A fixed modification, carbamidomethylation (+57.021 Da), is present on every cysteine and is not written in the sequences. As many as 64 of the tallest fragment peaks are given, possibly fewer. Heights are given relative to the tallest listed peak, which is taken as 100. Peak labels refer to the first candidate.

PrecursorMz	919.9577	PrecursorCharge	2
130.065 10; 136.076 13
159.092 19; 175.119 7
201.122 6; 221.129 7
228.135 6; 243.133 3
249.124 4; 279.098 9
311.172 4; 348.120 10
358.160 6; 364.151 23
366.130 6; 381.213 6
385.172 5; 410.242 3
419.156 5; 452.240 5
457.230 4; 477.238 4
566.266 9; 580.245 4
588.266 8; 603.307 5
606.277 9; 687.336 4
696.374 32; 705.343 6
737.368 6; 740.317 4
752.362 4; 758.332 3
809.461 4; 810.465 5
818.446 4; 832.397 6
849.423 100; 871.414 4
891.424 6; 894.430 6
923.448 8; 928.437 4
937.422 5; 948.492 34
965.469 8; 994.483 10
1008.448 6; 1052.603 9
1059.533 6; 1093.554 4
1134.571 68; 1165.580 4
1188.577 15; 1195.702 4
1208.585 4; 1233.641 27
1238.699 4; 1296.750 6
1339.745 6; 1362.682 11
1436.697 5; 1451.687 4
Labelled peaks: 175.12 (y1 +R), 849.42 (y7), 948.49 (y8 +V), 1134.57 (y9 +W), 1233.64 (y10 +V), 1362.68 (y11 +E), 249.12 (b2 +TF), 364.15 (b3 +D), 477.24 (b4 +L), 606.28 (b5 +E), 705.34 (b6 +V), 891.42 (b7 +W), 832.40 (y7-NH3), 588.27 (b5-H2O), 687.34 (b6-H2O), 221.13 (a2), 243.13 (int LE), 358.16 (int DLE), 457.23 (int DLEV), 136.08 (imm. Y), 159.09 (imm. W)
ID: TFDLEVWVPAQNTYR 99%
Elemental formula: C85H123N21O25 | Calculated mass: 1837.8999 Da | Mass error: +0.5 ppm | Explained intensity: 57% | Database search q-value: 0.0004 | Organism: Enterobacter cloacae | Measured neutral mass: 1837.901 Da | Order not shown by the fragments: T1-F2, P9-Y14

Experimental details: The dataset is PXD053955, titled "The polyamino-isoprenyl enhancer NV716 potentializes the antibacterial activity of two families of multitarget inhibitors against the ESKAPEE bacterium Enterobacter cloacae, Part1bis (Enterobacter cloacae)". Derived from Enterobacter cloacae. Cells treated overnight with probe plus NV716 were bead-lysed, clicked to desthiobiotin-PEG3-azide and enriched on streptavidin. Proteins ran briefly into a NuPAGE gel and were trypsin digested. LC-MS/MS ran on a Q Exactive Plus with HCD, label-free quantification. Recorded for this sample: strain: ATCC 23355; material: cell lysate; extract: streptavidin enrichment of click-labelled proteins. The protease here was trypsin. Measurements were performed with Q Exactive Plus as the instrument. Note that fragments of known charge are reported as if singly charged.